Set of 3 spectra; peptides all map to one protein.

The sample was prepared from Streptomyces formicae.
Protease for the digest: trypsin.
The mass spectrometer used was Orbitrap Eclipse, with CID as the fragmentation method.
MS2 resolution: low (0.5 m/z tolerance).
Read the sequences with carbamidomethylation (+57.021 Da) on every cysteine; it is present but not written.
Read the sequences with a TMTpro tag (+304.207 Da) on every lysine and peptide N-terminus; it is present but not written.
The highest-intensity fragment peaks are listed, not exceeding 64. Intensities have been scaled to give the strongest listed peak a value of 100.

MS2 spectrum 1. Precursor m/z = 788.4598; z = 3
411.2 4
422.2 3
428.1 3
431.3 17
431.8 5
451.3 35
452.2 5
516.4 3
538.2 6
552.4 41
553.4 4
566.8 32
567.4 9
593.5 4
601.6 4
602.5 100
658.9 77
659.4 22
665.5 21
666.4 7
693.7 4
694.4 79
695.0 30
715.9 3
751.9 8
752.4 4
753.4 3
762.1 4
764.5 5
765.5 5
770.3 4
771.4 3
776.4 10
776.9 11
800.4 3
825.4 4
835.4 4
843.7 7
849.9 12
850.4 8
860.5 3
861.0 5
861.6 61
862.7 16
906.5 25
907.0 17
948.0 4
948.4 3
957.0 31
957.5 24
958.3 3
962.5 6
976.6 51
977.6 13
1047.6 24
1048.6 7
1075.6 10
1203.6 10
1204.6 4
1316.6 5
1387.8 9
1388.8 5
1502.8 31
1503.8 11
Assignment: QASLEELGALADPVLTK
Reliability: 99%
Fragment ions:
ion	m/z
y1+	451.3
y2+	552.4
y3+	665.5
y4+	764.5
y5+	861.6
y5++	431.3
y6+	976.6
y7+	1047.6
b6+	962.5
b7+	1075.6
b8++	566.8
b9+	1203.6
b9++	602.5
b10+	1316.6
b10++	658.9
b11+	1387.8
b11++	694.4
b12+	1502.8
b12++	751.9
b13++	800.4
b14++	849.9
b15++	906.5
b16++	957.0
b9-H2O++	593.5
b16-H2O++	948.0
y1+ iso1	452.2
y2+ iso1	553.4
y3+ iso1	666.4
y5+ iso1	862.7
y6+ iso1	977.6
y7+ iso1	1048.6
b9+ iso1	1204.6
b11+ iso1	1388.8
b12+ iso1	1503.8

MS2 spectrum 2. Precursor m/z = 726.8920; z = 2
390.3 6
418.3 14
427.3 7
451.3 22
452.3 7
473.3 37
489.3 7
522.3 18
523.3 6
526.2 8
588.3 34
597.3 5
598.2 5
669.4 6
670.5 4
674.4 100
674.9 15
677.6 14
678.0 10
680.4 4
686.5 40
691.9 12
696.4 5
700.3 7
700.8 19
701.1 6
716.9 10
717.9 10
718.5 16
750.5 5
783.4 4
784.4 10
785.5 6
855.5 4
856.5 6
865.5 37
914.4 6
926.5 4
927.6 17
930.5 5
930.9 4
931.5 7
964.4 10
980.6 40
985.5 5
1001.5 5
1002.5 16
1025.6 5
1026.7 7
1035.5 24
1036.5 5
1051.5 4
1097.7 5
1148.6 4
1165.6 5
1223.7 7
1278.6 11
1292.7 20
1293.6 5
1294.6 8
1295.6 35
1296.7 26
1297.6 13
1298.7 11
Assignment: LANFDDANLR
Reliability: 99%
Fragment ions:
ion	m/z
y4+	473.3
y5+	588.3
y8+	964.4
y9+	1035.5
b1+	418.3
b2+	489.3
b4+	750.5
b5+	865.5
b6+	980.6
b7+	1051.5
b8+	1165.6
b9+	1278.6
b8-NH3+	1148.6
a1+	390.3
y9+ iso1	1036.5

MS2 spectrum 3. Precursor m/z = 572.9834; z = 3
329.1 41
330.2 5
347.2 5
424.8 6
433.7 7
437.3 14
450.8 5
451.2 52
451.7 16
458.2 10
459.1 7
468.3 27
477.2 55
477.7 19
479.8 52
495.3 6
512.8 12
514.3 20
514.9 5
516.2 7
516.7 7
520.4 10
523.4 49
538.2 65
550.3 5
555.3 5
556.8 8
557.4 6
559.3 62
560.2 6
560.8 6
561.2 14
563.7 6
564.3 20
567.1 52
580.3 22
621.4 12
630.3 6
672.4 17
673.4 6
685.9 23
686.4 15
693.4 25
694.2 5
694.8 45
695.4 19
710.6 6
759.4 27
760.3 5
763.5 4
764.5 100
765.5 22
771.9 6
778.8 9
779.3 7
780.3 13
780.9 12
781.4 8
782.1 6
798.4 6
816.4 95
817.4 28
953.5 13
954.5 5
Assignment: GAFLAHGSLTEPGR
Reliability: 99%
Fragment ions:
ion	m/z
y3+	329.1
y4+	458.2
y5+	559.3
y6+	672.4
y7+	759.4
y8+	816.4
y9+	953.5
y9++	477.2
y10++	512.8
b4+	693.4
b5+	764.5
b6++	451.2
b7++	479.8
b8++	523.4
b11++	694.8
b13++	771.9
y8-H2O+	798.4
y9-H2O++	468.3
b8-H2O++	514.3
b10-H2O++	621.4
b11-H2O++	685.9
b3+ or b9++	580.3
precursor-H2O+++	567.1
y5+ iso1	560.2
y6+ iso1	673.4
y7+ iso1	760.3
b5+ iso1	765.5
y8+ iso1	817.4
y9+ iso1	954.5

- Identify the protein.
  Probable cell division protein WhiA (whiA, A0A291Q574).

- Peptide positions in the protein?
  GAFLAHGSLTEPGR (132-145), LANFDDANLR (224-233), QASLEELGALADPVLTK (273-289).

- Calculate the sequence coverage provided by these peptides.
  The protein has 333 residues and they cover 41 of them (12%).